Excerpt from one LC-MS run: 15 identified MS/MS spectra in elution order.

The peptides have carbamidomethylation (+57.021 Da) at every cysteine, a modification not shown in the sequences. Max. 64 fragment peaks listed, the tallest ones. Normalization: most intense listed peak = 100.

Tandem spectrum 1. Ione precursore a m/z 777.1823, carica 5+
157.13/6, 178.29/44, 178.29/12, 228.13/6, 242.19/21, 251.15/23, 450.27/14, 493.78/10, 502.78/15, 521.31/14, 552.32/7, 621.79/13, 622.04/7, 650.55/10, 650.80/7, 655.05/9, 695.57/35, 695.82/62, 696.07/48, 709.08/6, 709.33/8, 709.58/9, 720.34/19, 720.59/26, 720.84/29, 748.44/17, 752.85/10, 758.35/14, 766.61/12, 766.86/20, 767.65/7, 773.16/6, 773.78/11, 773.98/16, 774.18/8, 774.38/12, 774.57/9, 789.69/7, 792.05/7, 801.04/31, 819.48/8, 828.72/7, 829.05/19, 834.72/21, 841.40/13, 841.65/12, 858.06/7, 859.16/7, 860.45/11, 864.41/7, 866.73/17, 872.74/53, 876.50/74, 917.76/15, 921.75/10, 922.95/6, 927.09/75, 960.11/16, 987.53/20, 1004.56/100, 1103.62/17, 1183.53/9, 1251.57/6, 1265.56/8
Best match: LHHIMLDIHHACVEHGGEGEQTNYVQGANIAGFVK (highly likely, 90%)
Labelled peaks:
y4	450.27
y5	521.31
y7	748.44
y8	819.48
y9	876.50
y10	1004.56
y10++	502.78
y11	1103.62
y11++	552.32
b2	251.15
b7	860.45
b20+++	758.35
b21+++	801.04
b22+++	834.72
b23+++	872.74
b24+++	927.09
b25+++	960.11
y10-NH3	987.53
precursor-NH3^5	773.78
int(VQ)	228.13
precursor-NH3^5 iso1	773.98
precursor-NH3^5 iso2	774.18
precursor-NH3^5 iso3	774.38

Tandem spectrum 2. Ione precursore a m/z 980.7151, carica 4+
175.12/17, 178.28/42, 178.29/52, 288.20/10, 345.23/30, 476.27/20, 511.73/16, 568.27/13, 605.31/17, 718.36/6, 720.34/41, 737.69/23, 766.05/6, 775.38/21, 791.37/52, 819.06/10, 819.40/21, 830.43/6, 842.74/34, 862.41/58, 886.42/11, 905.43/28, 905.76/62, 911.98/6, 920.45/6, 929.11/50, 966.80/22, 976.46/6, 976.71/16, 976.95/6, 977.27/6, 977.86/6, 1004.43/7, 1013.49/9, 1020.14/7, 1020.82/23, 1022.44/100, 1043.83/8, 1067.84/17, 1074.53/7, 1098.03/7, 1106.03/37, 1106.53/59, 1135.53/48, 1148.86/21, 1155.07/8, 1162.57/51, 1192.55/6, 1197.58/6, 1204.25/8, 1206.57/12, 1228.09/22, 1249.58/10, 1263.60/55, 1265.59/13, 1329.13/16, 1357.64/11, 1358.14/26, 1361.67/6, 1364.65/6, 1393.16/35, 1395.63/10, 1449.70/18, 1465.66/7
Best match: AM[+15.9949]QQILSQPHRPTAVFCGGDIMAMGALCAADEMGLR (highly likely, 85%); alternatively another sequence or form (less likely, 15%)
Labelled peaks:
y1	175.12
y2	288.20
y3	345.23
y4	476.27
y5	605.31
y6	720.34
y7	791.37
y8	862.41
y9	1022.44
y9++	511.73
y10	1135.53
y10++	568.27
y11	1206.57
y12	1263.60
y14	1465.66
b20++	1106.03
b20+++	737.69
b21++	1162.57
b21+++	775.38
b22++	1228.09
b22+++	819.06
b23+++	842.74
b24++	1329.13
b24+++	886.42
b25++	1357.64
b25+++	905.43
b26++	1393.16
b26+++	929.11
b27++	1449.70
b27+++	966.80
b28+++	1020.14
b29+++	1043.83
b32+++	1148.86
b33+++	1192.55
y9-H2O	1004.43
precursor-NH3++++	976.46
b22+++ iso1	819.40
b25+++ iso1	905.76
precursor-NH3++++ iso1	976.71
b20++ iso1	1106.53
b25++ iso1	1358.14

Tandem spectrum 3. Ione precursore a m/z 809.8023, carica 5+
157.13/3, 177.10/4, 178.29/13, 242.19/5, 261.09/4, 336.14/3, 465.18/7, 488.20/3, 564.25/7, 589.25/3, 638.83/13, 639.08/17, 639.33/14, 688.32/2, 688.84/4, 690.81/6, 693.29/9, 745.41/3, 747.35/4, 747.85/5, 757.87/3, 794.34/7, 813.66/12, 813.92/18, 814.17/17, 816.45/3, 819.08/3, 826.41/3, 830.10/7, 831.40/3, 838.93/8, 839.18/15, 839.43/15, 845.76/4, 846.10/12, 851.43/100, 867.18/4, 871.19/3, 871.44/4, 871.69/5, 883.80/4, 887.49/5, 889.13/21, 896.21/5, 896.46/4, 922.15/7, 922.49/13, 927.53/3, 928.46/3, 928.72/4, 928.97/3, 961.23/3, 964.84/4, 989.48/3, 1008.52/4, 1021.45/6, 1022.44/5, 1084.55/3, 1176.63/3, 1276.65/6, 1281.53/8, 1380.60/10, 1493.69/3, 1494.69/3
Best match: GFMEVETPMMQVIPGGAAARPFITHHNALDLDM[+15.9949]YLR (highly likely, 85%); alternatively another sequence or form (less likely, 15%)
Labelled peaks:
y6	826.41
y11++	688.84
y22+++	819.08
y23++	1276.65
y23+++	851.43
y24+++	889.13
y25+++	922.15
y26+++	964.84
y27+++	1008.52
y29+++	1084.55
b3	336.14
b4	465.18
b5	564.25
b6	693.29
b7	794.34
b9	1022.44
b11	1281.53
b12	1380.60
b13	1493.69
y15-H2O++	928.97
a2	177.10
int(ME)	261.09
int(PMMQ)	488.20
y25+++ iso1	922.49
b13 iso1	1494.69

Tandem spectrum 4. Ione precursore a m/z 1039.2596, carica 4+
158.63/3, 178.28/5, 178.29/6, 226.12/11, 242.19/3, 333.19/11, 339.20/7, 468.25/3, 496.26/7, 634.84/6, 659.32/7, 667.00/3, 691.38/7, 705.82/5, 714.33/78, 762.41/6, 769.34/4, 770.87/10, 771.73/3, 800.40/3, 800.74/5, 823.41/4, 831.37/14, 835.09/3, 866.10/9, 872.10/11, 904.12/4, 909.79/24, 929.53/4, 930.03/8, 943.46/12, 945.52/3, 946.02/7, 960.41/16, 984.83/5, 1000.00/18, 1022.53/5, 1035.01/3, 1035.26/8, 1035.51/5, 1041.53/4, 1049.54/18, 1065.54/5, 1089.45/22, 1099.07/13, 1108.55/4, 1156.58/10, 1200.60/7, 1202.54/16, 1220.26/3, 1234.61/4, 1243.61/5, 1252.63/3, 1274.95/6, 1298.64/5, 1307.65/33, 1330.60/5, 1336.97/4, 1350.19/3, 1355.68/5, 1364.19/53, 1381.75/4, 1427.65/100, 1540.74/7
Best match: LKGVDDRDAANLLTNCEIVVDSSQLPQLEEGDYYWK (almost certain, 99%)
Labelled peaks:
y2	333.19
y3	496.26
y4	659.32
y6	831.37
y7	960.41
y8	1089.45
y9	1202.54
y10	1330.60
y11	1427.65
y11++	714.33
y12	1540.74
y12++	770.87
b2	242.19
b10	1041.53
b12++	634.84
b13	1381.75
b13++	691.38
b17++	943.46
b18++	1000.00
b18+++	667.00
b19++	1049.54
b20++	1099.07
b21++	1156.58
b22+++	800.40
b23++	1243.61
b24++	1307.65
b24+++	872.10
b25++	1364.19
b25+++	909.79
b27+++	984.83
b28+++	1022.53
b29+++	1065.54
b30+++	1108.55
b33+++	1220.26
y11-NH3++	705.82
b23-H2O++	1234.61
b24-H2O++	1298.64
b25-NH3++	1355.68
int(PQ)	226.12
int(QLP)	339.20
int(PQLE)	468.25
b22+++ iso1	800.74

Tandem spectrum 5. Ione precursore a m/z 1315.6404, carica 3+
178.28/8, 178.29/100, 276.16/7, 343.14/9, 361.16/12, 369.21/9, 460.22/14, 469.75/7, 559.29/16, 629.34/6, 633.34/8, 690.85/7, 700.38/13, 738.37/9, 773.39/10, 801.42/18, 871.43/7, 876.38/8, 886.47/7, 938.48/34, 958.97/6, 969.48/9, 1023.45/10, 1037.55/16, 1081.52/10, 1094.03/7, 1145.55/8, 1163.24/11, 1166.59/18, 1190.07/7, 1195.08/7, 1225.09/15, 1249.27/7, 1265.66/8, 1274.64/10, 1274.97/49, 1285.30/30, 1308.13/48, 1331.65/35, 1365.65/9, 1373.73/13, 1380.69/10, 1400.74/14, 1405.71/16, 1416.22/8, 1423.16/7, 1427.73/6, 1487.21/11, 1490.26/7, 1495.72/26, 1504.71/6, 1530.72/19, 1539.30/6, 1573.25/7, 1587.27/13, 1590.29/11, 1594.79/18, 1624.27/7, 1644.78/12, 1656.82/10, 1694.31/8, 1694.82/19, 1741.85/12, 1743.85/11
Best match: VTCVVVDVSEEEPDVQFSWFVNNVEVHTAQTQPR (highly likely, 90%)
Labelled peaks:
y5	629.34
y6	700.38
y7	801.42
y8	938.48
y8++	469.75
y9	1037.55
y10	1166.59
y11	1265.66
y11++	633.34
b3	361.16
b4	460.22
b5	559.29
b7	773.39
y13-H2O++	738.37
b3-H2O	343.14

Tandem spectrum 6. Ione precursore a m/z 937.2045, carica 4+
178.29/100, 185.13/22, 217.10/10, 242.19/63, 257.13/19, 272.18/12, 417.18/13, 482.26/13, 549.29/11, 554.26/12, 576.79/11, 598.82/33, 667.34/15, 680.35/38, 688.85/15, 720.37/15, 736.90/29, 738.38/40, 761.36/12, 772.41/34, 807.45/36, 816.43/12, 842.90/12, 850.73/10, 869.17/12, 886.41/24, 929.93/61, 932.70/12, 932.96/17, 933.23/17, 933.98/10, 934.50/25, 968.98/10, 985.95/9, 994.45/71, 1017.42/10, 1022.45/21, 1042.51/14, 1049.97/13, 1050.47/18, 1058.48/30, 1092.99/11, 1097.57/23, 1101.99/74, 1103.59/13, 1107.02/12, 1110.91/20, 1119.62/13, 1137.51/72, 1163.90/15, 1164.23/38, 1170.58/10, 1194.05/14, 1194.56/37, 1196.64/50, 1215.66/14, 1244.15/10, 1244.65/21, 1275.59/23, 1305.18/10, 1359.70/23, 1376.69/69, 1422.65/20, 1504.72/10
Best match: AGQPAELAPVYVYLASQESSYVTAEVHGVCGGEHLG (almost certain, 99%)
Labelled peaks:
y10	1022.45
y14	1422.65
y15++	761.36
y16++	842.90
y17++	886.41
y18++	929.93
y19++	994.45
y20++	1058.48
y21++	1101.99
y22++	1137.51
y23++	1194.05
y24++	1275.59
y24+++	850.73
y28++	1504.72
y33+++	1163.90
b3	257.13
b6	554.26
b7	667.34
b8	738.38
b10	934.50
b11	1097.57
b12	1196.64
b13	1359.70
y20-NH3++	1049.97
y21-H2O++	1092.99
b8-H2O	720.37
precursor-H2O++++	932.70
int(LA)	185.13
int(PAELA)	482.26
precursor-H2O++++ iso1	932.96
y20-NH3++ iso1	1050.47
y33+++ iso1	1164.23
y23++ iso1	1194.56

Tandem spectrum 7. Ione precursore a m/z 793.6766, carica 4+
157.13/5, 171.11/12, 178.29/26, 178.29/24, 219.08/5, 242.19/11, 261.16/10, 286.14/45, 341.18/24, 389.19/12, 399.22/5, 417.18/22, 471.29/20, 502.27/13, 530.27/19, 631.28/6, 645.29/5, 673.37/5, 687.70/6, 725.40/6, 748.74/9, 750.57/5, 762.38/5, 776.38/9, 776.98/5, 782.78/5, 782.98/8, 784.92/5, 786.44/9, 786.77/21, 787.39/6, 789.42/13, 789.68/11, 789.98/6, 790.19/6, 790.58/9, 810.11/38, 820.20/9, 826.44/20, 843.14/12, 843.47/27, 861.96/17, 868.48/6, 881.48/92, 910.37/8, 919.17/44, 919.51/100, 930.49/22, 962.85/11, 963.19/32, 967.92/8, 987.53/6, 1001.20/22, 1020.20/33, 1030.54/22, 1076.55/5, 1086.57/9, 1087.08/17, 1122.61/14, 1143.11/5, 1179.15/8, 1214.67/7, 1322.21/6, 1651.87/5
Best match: LGDMIDVALAISLHAPNDEIRDEIVPINK (almost certain, 99%)
Labelled peaks:
y2	261.16
y4	471.29
y14	1651.87
y14++	826.44
y15++	861.96
y16++	930.49
y18++	1030.54
y19++	1087.08
y20++	1122.61
y20+++	748.74
y21++	1179.15
y21+++	786.44
y22++	1214.67
y22+++	810.11
y23+++	843.14
y24+++	881.48
y25+++	919.17
y26+++	962.85
y27+++	1001.20
y28+++	1020.20
b2	171.11
b3	286.14
b4	417.18
b5	530.27
b6	645.29
b14++	725.40
a4	389.19
a5	502.27
precursor-NH3++++	789.42
int(IDVA)	399.22
y21+++ iso1	786.77
precursor-NH3++++ iso1	789.68
y23+++ iso1	843.47
y25+++ iso1	919.51
y26+++ iso1	963.19

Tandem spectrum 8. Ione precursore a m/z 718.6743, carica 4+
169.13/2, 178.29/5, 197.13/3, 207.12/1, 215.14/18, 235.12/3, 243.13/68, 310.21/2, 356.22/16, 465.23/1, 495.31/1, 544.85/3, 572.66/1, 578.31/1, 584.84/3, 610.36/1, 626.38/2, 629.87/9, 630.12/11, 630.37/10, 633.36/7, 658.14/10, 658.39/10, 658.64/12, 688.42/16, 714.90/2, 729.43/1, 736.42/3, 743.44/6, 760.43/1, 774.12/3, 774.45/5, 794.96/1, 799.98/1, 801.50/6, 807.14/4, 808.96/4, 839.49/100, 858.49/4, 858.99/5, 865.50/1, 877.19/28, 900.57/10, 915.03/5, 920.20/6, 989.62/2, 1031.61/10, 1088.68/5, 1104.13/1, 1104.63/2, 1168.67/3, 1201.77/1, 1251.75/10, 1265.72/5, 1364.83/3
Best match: IEIPVLPLRDVVVYPHMVIPLFVGR (almost certain, 99%)
Labelled peaks:
y6	688.42
y7	801.50
y8	900.57
y9	1031.61
y10	1168.67
y10++	584.84
y11	1265.72
y11++	633.36
y12++	714.90
y19++	1104.13
y19+++	736.42
y20+++	774.12
y21+++	807.14
y22+++	839.49
y22++++	629.87
y23+++	877.19
y23++++	658.14
y24+++	920.20
b2	243.13
b3	356.22
a2	215.14
int(PV-CO)	169.13
int(PV)	197.13
int(PH-CO)	207.12
int(PH)	235.12
int(IPV)	310.21
int(PHMV)	465.23
int(PHMVI)	578.31
y22++++ iso1	630.12
y22++++ iso2	630.37
y23++++ iso1	658.39
y23++++ iso2	658.64
y20+++ iso1	774.45
y19++ iso1	1104.63

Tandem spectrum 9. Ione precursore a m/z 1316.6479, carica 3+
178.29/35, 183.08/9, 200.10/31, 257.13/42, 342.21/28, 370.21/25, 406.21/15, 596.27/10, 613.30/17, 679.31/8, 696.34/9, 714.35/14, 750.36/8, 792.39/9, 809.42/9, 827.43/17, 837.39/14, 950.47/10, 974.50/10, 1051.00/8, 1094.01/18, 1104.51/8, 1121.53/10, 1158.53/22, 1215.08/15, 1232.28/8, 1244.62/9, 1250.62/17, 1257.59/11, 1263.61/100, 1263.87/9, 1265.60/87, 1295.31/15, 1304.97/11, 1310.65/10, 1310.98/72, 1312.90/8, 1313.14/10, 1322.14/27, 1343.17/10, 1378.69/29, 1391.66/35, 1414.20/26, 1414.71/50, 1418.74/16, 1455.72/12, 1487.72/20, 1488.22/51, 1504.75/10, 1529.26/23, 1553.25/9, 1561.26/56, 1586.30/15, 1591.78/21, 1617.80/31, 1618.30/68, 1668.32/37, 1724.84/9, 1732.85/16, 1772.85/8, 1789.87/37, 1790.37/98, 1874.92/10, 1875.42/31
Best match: AQGINETLFM[+15.9949]ALITLESQENHSIQPSELSCALGSSR (almost certain, 99%)
Labelled peaks:
y4	406.21
y7	750.36
y8	837.39
y9	950.47
y12	1263.61
y13	1391.66
y13++	696.34
y14	1504.75
y15	1591.78
y20++	1094.01
y21++	1158.53
y22++	1215.08
y23++	1265.60
y24++	1322.14
y25++	1378.69
y26++	1414.20
y27++	1487.72
y28++	1561.26
y29++	1617.80
y30++	1668.32
y31++	1732.85
y32++	1789.87
y34++	1874.92
b2	200.10
b3	257.13
b4	370.21
b6	613.30
b7	714.35
b8	827.43
b9	974.50
b10	1121.53
b13	1418.74
b24++	1343.17
y24-H2O++	1313.14
y27-CH4SO++	1455.72
y28-CH4SO++	1529.26
b2-NH3	183.08
b6-NH3	596.27
b8-H2O	809.42
b10-NH3	1104.51
a4	342.21
precursor-CH4SO+++	1295.31
precursor-H2O+++	1310.65
precursor-NH3+++	1310.98
y26++ iso1	1414.71
y27++ iso1	1488.22
y29++ iso1	1618.30
y32++ iso1	1790.37
y34++ iso1	1875.42

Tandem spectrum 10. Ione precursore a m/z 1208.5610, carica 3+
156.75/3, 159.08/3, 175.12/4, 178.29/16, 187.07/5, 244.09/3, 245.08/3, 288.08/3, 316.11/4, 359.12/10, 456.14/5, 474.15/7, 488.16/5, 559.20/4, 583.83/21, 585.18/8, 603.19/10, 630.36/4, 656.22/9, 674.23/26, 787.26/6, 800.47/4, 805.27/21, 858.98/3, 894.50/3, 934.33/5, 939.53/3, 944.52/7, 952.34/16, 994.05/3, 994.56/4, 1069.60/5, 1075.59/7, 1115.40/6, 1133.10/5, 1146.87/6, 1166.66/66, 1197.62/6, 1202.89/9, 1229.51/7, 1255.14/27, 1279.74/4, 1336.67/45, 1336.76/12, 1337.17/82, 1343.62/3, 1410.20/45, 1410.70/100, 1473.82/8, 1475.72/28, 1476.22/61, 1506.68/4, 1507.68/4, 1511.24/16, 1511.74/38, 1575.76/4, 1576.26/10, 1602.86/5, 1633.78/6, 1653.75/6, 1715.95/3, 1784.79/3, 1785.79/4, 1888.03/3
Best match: DAGDDEAMFYDEDYVTALEHGLPPTAGLGIGIDR (almost certain, 99%)
Labelled peaks:
y1	175.12
y6	630.36
y8	800.47
y11	1069.60
y12	1166.66
y12++	583.83
y13	1279.74
y14	1336.76
y15	1473.82
y16	1602.86
y17	1715.95
y19	1888.03
y19++	944.52
y20++	994.05
y21++	1075.59
y22++	1133.10
y23++	1197.62
y24++	1255.14
y25++	1336.67
y26++	1410.20
y27++	1475.72
y28++	1511.24
y29++	1575.76
b2	187.07
b3	244.09
b4	359.12
b5	474.15
b6	603.19
b7	674.23
b8	805.27
b9	952.34
b10	1115.40
b22++	1229.51
b5-H2O	456.14
b6-H2O	585.18
b7-H2O	656.22
b8-H2O	787.26
b9-H2O	934.33
a2	159.08
precursor-NH3+++	1202.89
int(DE)	245.08
int(GDD)	288.08
int(DEA)	316.11
y20++ iso1	994.56
y25++ iso1	1337.17
y26++ iso1	1410.70
y27++ iso1	1476.22
y28++ iso1	1511.74
y29++ iso1	1576.26

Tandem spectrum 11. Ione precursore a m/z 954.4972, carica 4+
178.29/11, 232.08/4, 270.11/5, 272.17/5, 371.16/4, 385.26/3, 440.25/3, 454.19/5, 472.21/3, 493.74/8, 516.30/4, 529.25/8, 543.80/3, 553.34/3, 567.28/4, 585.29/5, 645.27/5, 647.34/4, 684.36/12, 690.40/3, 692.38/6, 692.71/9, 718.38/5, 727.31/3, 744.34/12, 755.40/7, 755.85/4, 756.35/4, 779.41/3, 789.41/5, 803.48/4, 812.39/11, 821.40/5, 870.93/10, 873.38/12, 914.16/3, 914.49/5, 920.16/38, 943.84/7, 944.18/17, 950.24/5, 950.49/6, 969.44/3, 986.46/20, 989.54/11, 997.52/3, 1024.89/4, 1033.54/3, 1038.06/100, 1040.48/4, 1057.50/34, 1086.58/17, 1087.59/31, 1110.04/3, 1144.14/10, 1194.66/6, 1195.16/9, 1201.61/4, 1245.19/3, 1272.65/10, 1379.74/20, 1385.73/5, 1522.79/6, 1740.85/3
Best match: ACLNDAVELAPGDTTLVPTGLAIHIADPSLAAMMLPR (almost certain, 99%)
Labelled peaks:
y2	272.17
y3	385.26
y4	516.30
y5	647.34
y6	718.38
y7	789.41
y10	1086.58
y10++	543.80
y11	1201.61
y12	1272.65
y13	1385.73
y14	1522.79
y20++	1038.06
y20+++	692.38
y21++	1087.59
y22++	1144.14
y23++	1194.66
y24++	1245.19
y27++	1379.74
y27+++	920.16
y28+++	943.84
b2	232.08
b6	645.27
b7	744.34
b8	873.38
b9	986.46
b10	1057.50
b17	1740.85
y13-H2O++	684.36
b7-NH3	727.31
b9-NH3	969.44
b10-NH3	1040.48
precursor-NH3++++	950.24
int(PGD)	270.11
int(PGDT)	371.16
int(PTGLA)	440.25
int(PGDTT)	472.21
int(PTGLAI)	553.34
int(PGDTTL)	585.29
y20+++ iso1	692.71
y28+++ iso1	944.18
precursor-NH3++++ iso1	950.49
y23++ iso1	1195.16

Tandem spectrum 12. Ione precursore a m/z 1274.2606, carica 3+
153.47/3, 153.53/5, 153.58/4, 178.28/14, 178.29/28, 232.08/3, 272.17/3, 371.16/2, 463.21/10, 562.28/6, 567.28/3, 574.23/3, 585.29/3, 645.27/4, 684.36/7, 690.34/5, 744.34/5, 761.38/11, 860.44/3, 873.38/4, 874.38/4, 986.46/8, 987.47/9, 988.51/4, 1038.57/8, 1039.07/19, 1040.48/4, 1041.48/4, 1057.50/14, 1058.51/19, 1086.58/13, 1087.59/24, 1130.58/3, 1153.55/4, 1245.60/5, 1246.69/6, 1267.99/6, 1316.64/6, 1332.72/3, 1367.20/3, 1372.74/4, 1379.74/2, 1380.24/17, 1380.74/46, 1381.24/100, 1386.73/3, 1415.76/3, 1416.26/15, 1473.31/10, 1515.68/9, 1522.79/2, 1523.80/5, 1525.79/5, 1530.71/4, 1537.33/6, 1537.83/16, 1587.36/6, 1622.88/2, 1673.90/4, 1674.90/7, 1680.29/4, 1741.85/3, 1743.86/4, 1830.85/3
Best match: VTGFDQAFTQEQYPFATEVMDVADAAQVAQVCQR (highly likely, 90%)
Labelled peaks:
y3	463.21
y4	562.28
y5	690.34
y6	761.38
y7	860.44
y8	988.51
y10	1130.58
y11	1245.60
y12	1316.64
y21++	1153.55
b13	1515.68
b16	1830.85
y18-NH3++	987.47

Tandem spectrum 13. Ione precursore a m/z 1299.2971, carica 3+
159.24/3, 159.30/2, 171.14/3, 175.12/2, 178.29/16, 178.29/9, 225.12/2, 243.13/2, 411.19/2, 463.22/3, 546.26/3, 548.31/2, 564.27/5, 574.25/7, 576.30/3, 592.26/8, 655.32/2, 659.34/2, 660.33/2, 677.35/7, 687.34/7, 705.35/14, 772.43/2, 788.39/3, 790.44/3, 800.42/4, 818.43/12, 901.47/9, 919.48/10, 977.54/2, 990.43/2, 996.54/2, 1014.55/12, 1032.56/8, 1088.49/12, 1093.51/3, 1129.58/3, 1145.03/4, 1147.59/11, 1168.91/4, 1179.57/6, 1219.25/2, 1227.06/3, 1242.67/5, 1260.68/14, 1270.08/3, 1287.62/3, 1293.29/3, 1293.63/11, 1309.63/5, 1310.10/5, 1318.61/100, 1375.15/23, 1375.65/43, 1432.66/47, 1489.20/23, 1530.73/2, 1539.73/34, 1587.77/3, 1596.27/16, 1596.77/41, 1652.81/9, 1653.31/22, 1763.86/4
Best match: ELEGYLLTLDIPSYLPVMTYCDNQALREEMYR (highly likely, 90%)
Labelled peaks:
y1	175.12
y10	1309.63
y10++	655.32
y15++	990.43
y17++	1088.49
y18++	1145.03
y20++	1270.08
y21++	1318.61
y22++	1375.15
y23++	1432.66
y24++	1489.20
y25++	1539.73
y26++	1596.27
y27++	1652.81
b2	243.13
b5	592.26
b6	705.35
b7	818.43
b8	919.48
b9	1032.56
b10	1147.59
b11	1260.68
y21-NH3++	1310.10
y25-H2O++	1530.73
y26-NH3++	1587.77
b2-H2O	225.12
b4-H2O	411.19
b5-H2O	574.25
b6-H2O	687.34
b7-H2O	800.42
b8-H2O	901.47
b9-H2O	1014.55
b10-H2O	1129.58
b11-H2O	1242.67
a5	564.27
a6	677.35
a7	790.44
precursor-H2O+++	1293.29
precursor-NH3+++	1293.63
int(LEGY)	463.22
y22++ iso1	1375.65
y26++ iso1	1596.77
y27++ iso1	1653.31

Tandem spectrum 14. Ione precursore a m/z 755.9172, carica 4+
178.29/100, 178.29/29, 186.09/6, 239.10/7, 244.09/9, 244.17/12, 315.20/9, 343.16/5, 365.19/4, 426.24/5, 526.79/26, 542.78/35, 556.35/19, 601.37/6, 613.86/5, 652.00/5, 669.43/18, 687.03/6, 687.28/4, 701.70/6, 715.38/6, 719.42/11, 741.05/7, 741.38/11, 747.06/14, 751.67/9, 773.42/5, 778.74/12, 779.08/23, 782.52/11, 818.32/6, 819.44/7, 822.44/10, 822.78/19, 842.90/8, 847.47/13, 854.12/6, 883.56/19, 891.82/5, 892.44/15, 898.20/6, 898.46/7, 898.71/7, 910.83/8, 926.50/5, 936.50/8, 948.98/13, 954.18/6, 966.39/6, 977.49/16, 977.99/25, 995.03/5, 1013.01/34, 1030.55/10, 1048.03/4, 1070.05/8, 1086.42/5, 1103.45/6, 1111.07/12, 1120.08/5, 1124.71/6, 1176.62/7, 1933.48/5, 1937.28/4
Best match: TAPDGEHGVNLVHLEDVIGAITLLLQAPK (highly likely, 90%)
Labelled peaks:
y2	244.17
y3	315.20
y5	556.35
y6	669.43
y7	782.52
y8	883.56
y11	1124.71
b16++	842.90
b17++	892.44
b18++	948.98
b19++	977.49
b19+++	652.00
b20++	1013.01
b22++	1120.08
b22+++	747.06
b23++	1176.62
b24+++	822.44
b27+++	926.50
y4-NH3	426.24
b22-H2O++	1111.07
precursor-NH3++++	751.67
b24+++ iso1	822.78
b19++ iso1	977.99

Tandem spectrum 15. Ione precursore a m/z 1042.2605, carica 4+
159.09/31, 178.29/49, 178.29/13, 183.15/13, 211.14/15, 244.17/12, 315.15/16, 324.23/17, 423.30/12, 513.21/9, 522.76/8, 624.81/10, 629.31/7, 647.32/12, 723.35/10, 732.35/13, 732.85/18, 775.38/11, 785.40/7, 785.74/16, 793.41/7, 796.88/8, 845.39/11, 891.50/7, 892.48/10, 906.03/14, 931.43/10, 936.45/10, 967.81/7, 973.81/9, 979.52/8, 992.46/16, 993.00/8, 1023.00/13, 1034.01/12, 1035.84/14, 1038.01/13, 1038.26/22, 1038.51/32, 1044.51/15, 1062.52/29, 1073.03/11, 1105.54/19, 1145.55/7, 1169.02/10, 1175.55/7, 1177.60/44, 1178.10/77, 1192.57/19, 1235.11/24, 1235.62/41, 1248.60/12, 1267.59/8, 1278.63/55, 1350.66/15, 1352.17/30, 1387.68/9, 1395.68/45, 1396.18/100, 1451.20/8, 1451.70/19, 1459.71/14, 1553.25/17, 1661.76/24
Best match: QGGGTFVQSSLWQSFSDPLVELLSDHPESQYDLLETR (highly likely, 90%)
Labelled peaks:
y11	1350.66
y14++	845.39
y17++	1023.00
y20++	1177.60
y20+++	785.40
y21++	1235.11
y22++	1278.63
y23++	1352.17
y24++	1395.68
y25++	1459.71
b7	647.32
b8	775.38
b11	1062.52
b12	1248.60
y25-NH3++	1451.20
b7-H2O	629.31
b10-H2O	931.43
b11-H2O	1044.51
precursor-NH3++++	1038.01
imm(W)	159.09
y20+++ iso1	785.74
precursor-NH3++++ iso1	1038.26
precursor-NH3++++ iso2	1038.51
y20++ iso1	1178.10
y21++ iso1	1235.62
y24++ iso1	1396.18
y25-NH3++ iso1	1451.70

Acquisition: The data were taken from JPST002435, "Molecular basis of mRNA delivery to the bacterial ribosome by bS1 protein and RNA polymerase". This one is from Escherichia coli. The study examines how the 30S ribosomal subunit is recruited to mRNAs by ribosomal protein bS1 and RNA polymerase, combining cryo-EM, single-molecule fluorescence and whole-cell cross-linking mass spectrometry. These runs are peptide size-exclusion fractions of one cross-linked E. coli sample enriched by RNA polymerase (RpoB) pull-down, each injected once or twice. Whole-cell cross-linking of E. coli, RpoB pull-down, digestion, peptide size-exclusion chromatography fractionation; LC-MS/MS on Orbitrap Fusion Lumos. Experimental condition: fraction: peptide SEC fraction 5. Protease used: trypsin. Acquisition: HCD on Orbitrap Fusion Lumos.